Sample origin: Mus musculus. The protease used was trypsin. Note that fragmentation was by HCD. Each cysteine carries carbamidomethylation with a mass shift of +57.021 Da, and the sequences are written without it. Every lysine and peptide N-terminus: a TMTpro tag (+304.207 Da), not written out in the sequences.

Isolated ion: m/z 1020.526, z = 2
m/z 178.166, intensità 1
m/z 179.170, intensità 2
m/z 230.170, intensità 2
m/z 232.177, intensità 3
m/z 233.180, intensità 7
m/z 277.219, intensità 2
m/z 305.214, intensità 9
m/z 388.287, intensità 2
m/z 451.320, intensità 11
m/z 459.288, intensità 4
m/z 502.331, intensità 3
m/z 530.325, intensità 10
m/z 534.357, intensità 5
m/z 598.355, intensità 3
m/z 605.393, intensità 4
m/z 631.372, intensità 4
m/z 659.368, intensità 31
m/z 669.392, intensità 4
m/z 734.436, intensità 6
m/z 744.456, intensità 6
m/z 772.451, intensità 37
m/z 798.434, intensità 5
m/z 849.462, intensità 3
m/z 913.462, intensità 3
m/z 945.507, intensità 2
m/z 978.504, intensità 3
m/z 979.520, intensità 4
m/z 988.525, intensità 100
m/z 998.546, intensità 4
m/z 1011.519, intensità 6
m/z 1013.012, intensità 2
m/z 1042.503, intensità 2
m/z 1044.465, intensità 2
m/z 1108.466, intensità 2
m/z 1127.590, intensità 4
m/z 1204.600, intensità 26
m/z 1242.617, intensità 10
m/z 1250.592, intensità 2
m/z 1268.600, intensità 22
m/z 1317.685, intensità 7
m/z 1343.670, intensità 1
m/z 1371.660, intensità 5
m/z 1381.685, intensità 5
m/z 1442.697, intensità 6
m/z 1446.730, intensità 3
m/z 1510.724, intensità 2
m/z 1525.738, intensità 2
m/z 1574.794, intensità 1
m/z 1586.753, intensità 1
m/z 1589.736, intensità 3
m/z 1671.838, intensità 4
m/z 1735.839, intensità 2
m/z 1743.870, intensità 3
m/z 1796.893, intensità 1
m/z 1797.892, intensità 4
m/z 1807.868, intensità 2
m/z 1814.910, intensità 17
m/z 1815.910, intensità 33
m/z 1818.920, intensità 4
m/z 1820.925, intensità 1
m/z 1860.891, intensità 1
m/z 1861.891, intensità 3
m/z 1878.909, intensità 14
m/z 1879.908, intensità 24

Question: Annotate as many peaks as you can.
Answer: y_1 +K (451.320) | y_2 +M(ox) (598.355) | y_3 +A (669.392) | y_4 +E (798.434) | y_5 +D (913.462) | y_6 +E (1042.503) | y_8 +PE (1268.600) | y_9 +L (1381.685) | y_10 +E (1510.724) | b_2 +PG (459.288) | b_3 +A (530.325) | b_4 +E (659.368) | b_5 +L (772.451) | b_7 +PE (998.546) | b_8 +E (1127.590) | b_9 +D (1242.617) | b_10 +E (1371.660) | b_11 +A (1442.697) | b_12 +M(ox) (1589.736) | y_2-CH4SO (534.357) | y_3-CH4SO (605.393) | y_4-CH4SO (734.436) | y_5-CH4SO (849.462) | y_6-CH4SO (978.504) | y_8-CH4SO (1204.600) | y_8-H2O (1250.592) | y_9-CH4SO (1317.685) | y_10-CH4SO (1446.730) | y_12-CH4SO (1574.794) | b_12-CH4SO (1525.738) | a_3 (502.331) | a_4 (631.372) | a_5 (744.456) | a_10 (1343.670) | p-CH4SO^2+ (988.525) | p-H2O^2+ (1011.519) | intact tag (305.214)

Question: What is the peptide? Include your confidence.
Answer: PGAELPEEDEAM(ox)K (99%)